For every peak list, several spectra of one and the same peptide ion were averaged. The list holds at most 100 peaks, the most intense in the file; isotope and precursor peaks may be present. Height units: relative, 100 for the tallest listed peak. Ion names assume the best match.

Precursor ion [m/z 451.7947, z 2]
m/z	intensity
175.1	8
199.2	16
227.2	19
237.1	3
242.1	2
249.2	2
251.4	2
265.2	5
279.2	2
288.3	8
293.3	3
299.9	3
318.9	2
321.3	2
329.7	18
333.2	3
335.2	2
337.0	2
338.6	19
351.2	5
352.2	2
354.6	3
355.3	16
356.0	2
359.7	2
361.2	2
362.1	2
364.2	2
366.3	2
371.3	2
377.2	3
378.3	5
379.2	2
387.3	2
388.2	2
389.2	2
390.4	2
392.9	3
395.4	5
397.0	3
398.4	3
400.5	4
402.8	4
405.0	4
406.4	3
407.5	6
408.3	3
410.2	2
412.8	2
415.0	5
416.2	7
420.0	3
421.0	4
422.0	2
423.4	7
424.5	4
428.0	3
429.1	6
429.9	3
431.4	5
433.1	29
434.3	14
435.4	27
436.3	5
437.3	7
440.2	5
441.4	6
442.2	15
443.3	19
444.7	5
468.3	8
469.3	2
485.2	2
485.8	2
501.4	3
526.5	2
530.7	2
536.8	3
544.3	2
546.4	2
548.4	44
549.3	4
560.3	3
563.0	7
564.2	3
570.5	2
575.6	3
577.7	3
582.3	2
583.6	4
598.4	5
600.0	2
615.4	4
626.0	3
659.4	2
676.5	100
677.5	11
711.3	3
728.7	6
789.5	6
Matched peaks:
- 175.1: y1
- 288.3: y2
- 435.4: y3
- 548.4: y4
- 676.5: y5
- 789.5: y6
- 227.2: b2
- 355.3: b3
- 468.3: b4
- 615.4: b5
- 659.4: y5-NH3
- 598.4: b5-NH3
- 199.2: a2
- 436.3: y3 isotope
- 469.3: b4 isotope
- 549.3: y4 isotope
- 677.5: y5 isotope
ID: LLQLFLR, probability 0.99
Mods: none
Calculated mass: 901.5749 Da
Matched intensity: 44%
Bond coverage: 6 of 6
Source protein: Sorting nexin-41 (snx41, O60107)
Location: 155-161
Order not shown by the fragments: none

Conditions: The sample analysed here came from Schizosaccharomyces pombe. Note that fragmentation was by CID. Low-resolution MS/MS; allow 0.5 m/z on fragment masses.